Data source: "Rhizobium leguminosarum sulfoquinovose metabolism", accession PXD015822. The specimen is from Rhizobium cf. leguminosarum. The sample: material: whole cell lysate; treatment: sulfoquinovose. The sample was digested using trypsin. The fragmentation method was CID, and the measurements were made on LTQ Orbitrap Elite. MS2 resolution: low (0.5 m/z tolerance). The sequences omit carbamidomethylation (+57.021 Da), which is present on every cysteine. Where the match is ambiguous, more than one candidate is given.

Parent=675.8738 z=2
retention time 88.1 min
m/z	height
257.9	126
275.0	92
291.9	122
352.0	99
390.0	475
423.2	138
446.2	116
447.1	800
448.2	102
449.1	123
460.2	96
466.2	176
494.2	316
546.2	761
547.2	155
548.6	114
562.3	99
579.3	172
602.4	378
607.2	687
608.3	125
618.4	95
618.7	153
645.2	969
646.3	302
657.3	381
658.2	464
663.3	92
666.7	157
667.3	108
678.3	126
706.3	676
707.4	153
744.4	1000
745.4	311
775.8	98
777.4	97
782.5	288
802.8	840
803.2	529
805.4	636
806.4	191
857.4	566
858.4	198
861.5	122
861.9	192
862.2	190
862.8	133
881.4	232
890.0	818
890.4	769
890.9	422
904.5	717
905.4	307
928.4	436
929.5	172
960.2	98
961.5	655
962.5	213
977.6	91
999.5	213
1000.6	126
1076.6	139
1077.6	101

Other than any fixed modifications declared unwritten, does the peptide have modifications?
Modifications to report: none.

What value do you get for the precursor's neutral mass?
Neutral mass = 2 × (m/z − 1.00728) = 1349.733 Da.

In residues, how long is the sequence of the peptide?
Its length is 13 residues.

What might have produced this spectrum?
FGFAALVVVGDQK (confident)

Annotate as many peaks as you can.
744.4: y7 | 645.2: y6 | 447.1: y4 | 546.2: y5 | 904.5: b9 | 607.2: b6 | 706.3: b7 | 961.5: b10 | 805.4: b8 | 857.4: y8 | 390.0: y3 | 928.4: y9 | 602.4: y12^2+ | 494.2: b5 | 745.4: y7 isotope | 905.4: b9 isotope | 646.3: y6 isotope | 962.5: b10 isotope | 999.5: y10 | 858.4: y8 isotope | 806.4: b8 isotope | 466.2: a5 | 929.5: y9 isotope | 579.3: a6 | 666.7: precursor-18^2+ | 547.2: y5 isotope | 707.4: b7 isotope | 1076.6: b11 | 423.2: b4 | 678.3: a7 | 1000.6: y10 isotope | 608.3: b6 isotope | 448.2: y4 isotope | 1077.6: b11 isotope | 352.0: b3 | 777.4: a8 | 275.0: y2

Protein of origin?
Small ribosomal subunit protein uS5 (rpsE, B5ZYV2, Rhizobium leguminosarum), residues 42 to 54 (shared; other genes: 1).